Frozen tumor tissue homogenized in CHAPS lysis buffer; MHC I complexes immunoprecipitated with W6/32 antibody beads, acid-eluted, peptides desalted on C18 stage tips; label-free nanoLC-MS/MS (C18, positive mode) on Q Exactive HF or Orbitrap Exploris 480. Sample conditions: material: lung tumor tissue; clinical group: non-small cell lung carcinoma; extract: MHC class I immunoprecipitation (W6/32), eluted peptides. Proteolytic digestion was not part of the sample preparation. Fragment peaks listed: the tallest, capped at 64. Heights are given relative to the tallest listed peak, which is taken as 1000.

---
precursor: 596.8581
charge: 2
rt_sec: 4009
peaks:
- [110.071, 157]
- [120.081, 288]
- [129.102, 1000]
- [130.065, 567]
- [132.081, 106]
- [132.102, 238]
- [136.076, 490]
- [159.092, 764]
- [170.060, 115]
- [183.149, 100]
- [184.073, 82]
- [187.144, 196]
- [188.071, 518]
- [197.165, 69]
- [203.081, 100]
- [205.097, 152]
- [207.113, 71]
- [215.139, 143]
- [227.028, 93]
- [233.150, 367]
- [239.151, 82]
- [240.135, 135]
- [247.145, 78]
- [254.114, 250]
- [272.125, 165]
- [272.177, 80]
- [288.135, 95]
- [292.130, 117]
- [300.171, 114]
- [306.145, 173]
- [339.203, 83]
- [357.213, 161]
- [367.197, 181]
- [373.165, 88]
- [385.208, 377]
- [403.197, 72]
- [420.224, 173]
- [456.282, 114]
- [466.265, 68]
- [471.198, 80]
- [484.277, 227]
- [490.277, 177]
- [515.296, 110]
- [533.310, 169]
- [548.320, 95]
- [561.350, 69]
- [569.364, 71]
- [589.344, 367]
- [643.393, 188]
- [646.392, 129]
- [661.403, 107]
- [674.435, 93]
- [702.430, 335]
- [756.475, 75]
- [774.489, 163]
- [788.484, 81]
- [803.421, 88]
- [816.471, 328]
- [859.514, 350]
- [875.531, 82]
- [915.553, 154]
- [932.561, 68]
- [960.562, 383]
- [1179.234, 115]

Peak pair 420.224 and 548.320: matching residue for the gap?
The separation is 128.096, consistent with lysine (K) at residue mass 128.095.

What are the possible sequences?
- KYQKLLWTI	very strong, 98%

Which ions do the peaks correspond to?
159.092 immonium W; 136.076 immonium Y; 960.562 b7; 233.150 y2; 132.102 y1; 643.393 b5-18; 420.224 b3; 533.310 internal YQKL; 774.489 b6; 215.139 y2-18; 661.403 b5; 548.320 b4; 756.475 b6-18; 403.197 b3-17

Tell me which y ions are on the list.
y1 and y2.

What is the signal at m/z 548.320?
mz=548.320; ion=b4; description=the first 4 residues (KYQK), charge 1+

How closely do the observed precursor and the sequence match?
The error is +0.1 ppm, given a calculated m/z of 596.8581.

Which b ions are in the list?
b3, b4, b5, b6 and b7.